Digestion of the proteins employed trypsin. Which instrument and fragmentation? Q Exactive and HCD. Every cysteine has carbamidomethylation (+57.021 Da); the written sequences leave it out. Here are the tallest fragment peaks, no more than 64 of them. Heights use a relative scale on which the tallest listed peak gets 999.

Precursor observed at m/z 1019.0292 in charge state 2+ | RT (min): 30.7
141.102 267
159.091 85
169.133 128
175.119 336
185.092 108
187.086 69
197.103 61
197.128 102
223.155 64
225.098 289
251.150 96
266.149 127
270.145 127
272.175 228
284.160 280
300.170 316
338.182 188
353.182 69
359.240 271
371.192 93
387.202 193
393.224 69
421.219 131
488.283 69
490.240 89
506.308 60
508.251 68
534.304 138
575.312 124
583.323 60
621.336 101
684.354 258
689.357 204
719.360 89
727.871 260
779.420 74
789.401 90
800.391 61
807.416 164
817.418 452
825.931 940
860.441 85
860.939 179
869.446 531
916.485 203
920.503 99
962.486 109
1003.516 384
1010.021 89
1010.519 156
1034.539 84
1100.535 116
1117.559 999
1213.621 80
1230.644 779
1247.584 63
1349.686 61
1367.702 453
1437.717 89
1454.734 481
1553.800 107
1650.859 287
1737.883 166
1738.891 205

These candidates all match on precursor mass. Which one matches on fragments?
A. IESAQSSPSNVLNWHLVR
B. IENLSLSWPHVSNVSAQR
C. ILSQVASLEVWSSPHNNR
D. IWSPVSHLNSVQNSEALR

D: IWSPVSHLNSVQNSEALR.

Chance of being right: 0.99
Peak assignments: {"159.091": "immonium W", "169.133": "PV-28 internal", "175.119": "y1", "185.092": "SP internal", "197.103": "SH-28 internal", "197.128": "PV internal", "223.155": "HL-28 internal", "225.098": "SH internal", "251.150": "HL internal", "266.149": "SPV-18 internal", "272.175": "a2", "284.160": "SPV internal", "300.170": "b2", "338.182": "SHL internal", "359.240": "y3", "371.192": "SPVS internal", "387.202": "b3", "421.219": "PVSH internal", "488.283": "y4", "534.304": "PVSHL internal", "575.312": "y5", "583.323": "b5", "684.354": "y12^2", "689.357": "y6", "719.360": "y13-17^2", "727.871": "y13^2", "779.420": "a7", "789.401": "b7-18", "800.391": "y7-17", "807.416": "b7", "817.418": "y7", "825.931": "y15^2", "860.441": "y16-18^2", "860.939": "y16-17^2", "869.446": "y16^2", "916.485": "y8", "920.503": "b8", "962.486": "y17^2", "1003.516": "y9", "1010.021": "parent-18^2", "1010.519": "parent-17^2", "1034.539": "b9", "1100.535": "y10-17", "1117.559": "y10", "1213.621": "y11-17", "1230.644": "y11", "1349.686": "y12-18", "1367.702": "y12", "1437.717": "y13-17", "1454.734": "y13", "1553.800": "y14", "1650.859": "y15", "1737.883": "y16", "1738.891": "y16 iso1"}